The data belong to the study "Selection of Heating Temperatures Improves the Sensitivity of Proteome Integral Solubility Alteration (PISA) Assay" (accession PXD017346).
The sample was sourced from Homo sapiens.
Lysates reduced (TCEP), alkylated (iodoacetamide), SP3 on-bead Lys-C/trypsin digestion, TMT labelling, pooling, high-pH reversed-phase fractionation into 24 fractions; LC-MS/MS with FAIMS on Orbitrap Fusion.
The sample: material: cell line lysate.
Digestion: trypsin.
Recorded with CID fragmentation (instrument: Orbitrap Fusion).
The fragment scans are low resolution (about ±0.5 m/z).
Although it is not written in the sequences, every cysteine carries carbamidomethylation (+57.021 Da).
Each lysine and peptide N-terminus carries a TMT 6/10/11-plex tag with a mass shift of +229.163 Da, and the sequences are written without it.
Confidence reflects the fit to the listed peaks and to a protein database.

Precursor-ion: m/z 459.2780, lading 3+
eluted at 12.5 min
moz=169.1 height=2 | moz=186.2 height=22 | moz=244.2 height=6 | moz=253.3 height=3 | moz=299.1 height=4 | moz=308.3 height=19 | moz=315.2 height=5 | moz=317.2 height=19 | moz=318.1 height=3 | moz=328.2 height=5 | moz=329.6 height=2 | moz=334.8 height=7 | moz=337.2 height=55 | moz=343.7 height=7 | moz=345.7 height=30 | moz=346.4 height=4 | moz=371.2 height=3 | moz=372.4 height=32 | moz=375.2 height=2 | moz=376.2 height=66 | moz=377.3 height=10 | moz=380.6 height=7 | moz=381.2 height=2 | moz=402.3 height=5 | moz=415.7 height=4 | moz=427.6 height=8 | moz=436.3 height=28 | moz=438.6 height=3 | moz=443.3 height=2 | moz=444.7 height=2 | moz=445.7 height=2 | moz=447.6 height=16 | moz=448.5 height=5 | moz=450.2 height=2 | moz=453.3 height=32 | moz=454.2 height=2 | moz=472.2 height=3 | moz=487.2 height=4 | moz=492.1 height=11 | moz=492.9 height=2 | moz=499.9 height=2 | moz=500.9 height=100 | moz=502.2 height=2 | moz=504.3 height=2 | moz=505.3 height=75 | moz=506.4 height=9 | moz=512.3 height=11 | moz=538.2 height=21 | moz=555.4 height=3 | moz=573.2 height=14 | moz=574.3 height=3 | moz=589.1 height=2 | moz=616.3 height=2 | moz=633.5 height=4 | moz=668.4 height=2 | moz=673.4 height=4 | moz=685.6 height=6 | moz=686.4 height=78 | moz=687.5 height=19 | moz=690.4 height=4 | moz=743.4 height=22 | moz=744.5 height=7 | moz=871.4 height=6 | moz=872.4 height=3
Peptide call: LETLGQEK (99%)
Molecular formula: C55[13C]8H108N12[15N]2O19 | Share of listed intensity explained: 65% | Cleavages seen: 6 of 7 | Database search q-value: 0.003 | Protein's organism: Homo sapiens | Specificity: one end was not made by the enzyme | Stretches of unproven order: L1-E2
Peak assignments:
500.9  b7(2+)
686.4  b4
505.3  y2
376.2  y1
372.4  b5(2+)
345.7  y4(2+)
436.3  b6(2+)
743.4  b5
687.5  b4 iso1
317.2  y3(2+)
573.2  b3
377.3  y1 iso1
506.4  y2 iso1
343.7  b4(2+)
744.5  b5 iso1
871.4  b6
315.2  a1
402.3  y5(2+)
690.4  y4
633.5  y3
574.3  b3 iso1
472.2  b2
872.4  b6 iso1
555.4  b3-H2O